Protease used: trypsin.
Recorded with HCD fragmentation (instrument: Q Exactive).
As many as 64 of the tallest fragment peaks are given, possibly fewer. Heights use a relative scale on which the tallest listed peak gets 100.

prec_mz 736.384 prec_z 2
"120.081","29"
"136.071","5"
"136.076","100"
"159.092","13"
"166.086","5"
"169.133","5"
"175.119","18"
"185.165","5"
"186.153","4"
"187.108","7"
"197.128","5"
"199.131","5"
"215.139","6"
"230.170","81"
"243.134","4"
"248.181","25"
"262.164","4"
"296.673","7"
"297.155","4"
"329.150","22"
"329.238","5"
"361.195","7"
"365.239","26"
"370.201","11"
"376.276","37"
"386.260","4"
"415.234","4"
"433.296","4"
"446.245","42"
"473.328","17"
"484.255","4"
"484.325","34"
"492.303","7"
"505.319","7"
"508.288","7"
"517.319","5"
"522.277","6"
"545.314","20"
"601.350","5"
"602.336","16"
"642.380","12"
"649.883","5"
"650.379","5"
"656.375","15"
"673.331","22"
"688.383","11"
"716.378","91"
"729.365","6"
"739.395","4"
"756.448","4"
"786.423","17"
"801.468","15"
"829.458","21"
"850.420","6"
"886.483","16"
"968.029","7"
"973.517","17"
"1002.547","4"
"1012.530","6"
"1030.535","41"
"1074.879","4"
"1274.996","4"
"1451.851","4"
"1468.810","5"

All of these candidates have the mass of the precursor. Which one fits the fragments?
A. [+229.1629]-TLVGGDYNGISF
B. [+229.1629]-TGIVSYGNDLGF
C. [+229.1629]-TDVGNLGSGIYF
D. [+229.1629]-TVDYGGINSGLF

Candidate C. Matched b and y fragment ions: 1 for A, 1 for B, 10 for C and 2 for D.

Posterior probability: 0.99
Fragment matches:
120.081  immonium F
136.076  immonium Y
166.086  y1
230.170  cleaved tag
329.150  y2
446.245  b2
517.319  a3
545.314  b3
602.336  b4
688.383  a5
716.378  b5
801.468  a6
829.458  b6
886.483  b7
973.517  b8
1002.547  a9
1012.530  b9-H2O
1030.535  b9